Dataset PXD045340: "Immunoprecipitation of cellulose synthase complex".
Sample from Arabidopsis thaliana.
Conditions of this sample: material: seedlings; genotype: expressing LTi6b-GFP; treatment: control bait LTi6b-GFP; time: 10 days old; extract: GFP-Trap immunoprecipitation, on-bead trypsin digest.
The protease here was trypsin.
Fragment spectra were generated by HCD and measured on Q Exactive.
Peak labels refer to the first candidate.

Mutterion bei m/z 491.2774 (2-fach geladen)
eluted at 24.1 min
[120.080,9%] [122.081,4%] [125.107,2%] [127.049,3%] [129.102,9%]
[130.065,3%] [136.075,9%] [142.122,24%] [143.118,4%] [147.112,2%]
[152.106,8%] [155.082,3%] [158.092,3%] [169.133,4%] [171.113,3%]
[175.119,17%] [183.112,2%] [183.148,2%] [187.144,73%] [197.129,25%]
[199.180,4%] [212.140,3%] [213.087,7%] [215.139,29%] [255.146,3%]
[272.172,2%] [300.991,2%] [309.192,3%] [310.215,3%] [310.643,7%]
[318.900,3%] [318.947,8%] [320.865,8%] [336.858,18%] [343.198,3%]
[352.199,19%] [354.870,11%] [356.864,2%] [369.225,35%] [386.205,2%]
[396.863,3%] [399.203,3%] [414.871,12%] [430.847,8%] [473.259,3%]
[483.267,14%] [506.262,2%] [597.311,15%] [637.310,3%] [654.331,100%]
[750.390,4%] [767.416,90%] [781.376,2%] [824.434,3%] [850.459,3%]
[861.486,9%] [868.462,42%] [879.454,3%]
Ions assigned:
internal LG-CO: 143.118
y1-NH3: 158.092
internal LG: 171.113
y1: 175.119
a2: 187.144
b2-H2O: 197.129
b2: 215.139
y2-NH3: 255.146
y2: 272.172
b3-H2O: 310.215
y3-NH3: 352.199
y3: 369.225
internal TLGN: 386.205
y4: 483.267
y5: 597.311
y6-NH3: 637.310
y6: 654.331
y7-NH3: 750.390
y7: 767.416
y8-H2O: 850.459
y8: 868.462
Proposed peptide: ITLGNNPPR [near certain]
Molecular formula: C42H72N14O13 | Precursor mass error: -0.1 ppm | Share of listed intensity explained: 70% | Neutral mass: 980.540 Da